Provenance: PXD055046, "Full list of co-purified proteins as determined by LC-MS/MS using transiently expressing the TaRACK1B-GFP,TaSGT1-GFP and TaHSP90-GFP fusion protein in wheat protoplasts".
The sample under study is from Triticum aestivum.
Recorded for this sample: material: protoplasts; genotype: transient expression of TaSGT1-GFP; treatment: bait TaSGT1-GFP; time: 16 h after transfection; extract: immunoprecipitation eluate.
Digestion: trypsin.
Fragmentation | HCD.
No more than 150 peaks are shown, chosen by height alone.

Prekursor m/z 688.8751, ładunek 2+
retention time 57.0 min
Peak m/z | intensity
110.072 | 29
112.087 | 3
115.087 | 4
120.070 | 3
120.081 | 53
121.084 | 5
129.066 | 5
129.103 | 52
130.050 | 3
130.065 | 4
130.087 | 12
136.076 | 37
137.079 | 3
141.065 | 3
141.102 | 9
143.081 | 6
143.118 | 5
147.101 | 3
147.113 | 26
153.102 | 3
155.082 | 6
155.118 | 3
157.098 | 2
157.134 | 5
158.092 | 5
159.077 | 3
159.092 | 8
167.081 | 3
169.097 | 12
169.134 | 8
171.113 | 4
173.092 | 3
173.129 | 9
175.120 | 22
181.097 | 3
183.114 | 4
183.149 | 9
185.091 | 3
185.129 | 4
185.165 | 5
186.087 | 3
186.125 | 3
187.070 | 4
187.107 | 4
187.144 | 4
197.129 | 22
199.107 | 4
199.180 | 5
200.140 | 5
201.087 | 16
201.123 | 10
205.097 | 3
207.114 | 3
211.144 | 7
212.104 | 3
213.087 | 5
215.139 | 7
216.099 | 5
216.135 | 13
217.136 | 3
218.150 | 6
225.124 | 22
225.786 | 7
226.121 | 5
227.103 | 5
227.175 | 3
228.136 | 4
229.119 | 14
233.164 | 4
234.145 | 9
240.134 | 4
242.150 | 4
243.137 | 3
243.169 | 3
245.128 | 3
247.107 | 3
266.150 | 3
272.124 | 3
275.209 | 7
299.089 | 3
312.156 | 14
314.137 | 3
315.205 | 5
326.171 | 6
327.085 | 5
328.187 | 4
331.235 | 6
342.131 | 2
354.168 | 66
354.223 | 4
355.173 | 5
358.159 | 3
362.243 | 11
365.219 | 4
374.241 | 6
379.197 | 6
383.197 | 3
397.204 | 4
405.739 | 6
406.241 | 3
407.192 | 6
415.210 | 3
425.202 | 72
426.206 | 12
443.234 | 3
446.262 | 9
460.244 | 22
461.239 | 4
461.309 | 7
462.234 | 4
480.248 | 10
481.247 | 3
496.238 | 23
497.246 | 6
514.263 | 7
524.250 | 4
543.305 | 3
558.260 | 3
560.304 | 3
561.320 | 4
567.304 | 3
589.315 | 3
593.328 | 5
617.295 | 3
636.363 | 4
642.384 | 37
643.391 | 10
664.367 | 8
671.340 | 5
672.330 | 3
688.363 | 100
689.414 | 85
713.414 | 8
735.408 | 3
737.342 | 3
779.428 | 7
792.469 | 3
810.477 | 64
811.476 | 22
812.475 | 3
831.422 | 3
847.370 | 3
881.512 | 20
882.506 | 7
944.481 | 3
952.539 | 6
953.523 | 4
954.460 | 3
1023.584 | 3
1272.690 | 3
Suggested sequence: [Gln->pyro-Glu]-QLEAAAPAPVDLAK, 99%
Mods: cyclisation to pyroglutamate on the N-terminus; Share of listed intensity explained: 48%; Cleavages seen: 11 of 13; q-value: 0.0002; Observed mass: 1375.736 Da; Residues whose order the peaks leave open: Q1-L2, P9-V10
Assignments:
425.20	b4
354.17	b3
810.48	y8
129.10	y1-H2O
642.38	y6
147.11	y1
496.24	b5
225.12	b2
811.48	y8 M+1
197.13	a2
881.51	y9
201.09	int(EA)
229.12	int(DL)
312.16	int(PVD)
130.09	y1-NH3
169.10	int(AP)
426.21	b4 M+1
480.25	int(PAPVD)
643.39	y6 M+1
201.12	y2-NH3
446.26	y4
141.10	int(AP-CO)
713.41	y7
215.14	int(LE-CO)
326.17	a3
952.54	y10
497.25	b5 M+1
407.19	b4-H2O
218.15	y2
143.08	int(AA)
405.74	y8++
331.24	y3
355.17	b3 M+1
593.33	int(PAPVDL)
200.14	y2-H2O
157.13	int(LA-CO)
115.09	int(AA-CO)
185.13	int(LA)
365.22	int(PAPV)
328.19	int(VDL)
240.13	int(AAP)
1023.58	y11
243.14	int(LE)
812.48	y8 M+2
173.09	int(EA-CO)
266.15	int(PAP)
272.12	int(EAA)
207.11	b2-H2O
792.47	y8-H2O
406.24	y8++ M+1
481.25	int(PAPVD) M+1